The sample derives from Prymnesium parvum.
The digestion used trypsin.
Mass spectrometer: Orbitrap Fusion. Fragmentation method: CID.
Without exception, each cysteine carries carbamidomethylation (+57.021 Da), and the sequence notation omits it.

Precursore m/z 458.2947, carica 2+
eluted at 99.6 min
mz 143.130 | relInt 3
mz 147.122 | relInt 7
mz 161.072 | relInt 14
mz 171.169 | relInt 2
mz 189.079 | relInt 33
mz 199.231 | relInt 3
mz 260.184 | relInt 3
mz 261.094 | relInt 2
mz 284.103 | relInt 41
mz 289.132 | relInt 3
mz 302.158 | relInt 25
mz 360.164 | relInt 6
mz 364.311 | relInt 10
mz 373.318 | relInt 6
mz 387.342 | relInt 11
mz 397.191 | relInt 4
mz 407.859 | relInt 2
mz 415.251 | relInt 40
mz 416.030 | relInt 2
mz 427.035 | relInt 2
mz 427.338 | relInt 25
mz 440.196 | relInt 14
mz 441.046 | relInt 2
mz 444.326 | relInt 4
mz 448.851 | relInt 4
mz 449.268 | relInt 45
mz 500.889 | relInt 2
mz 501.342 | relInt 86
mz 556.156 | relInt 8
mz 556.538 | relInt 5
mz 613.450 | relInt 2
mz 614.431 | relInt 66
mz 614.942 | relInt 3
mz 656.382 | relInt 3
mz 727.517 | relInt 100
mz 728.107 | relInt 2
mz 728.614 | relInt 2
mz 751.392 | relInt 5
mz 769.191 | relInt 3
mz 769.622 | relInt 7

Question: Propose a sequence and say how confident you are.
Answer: TSLLGALLK
Confidence: very strong, 99%

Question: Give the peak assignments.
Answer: 415.251 (b4); 444.326 (y4); 501.342 (y5); 614.431 (y6); 656.382 (b7); 727.517 (y7)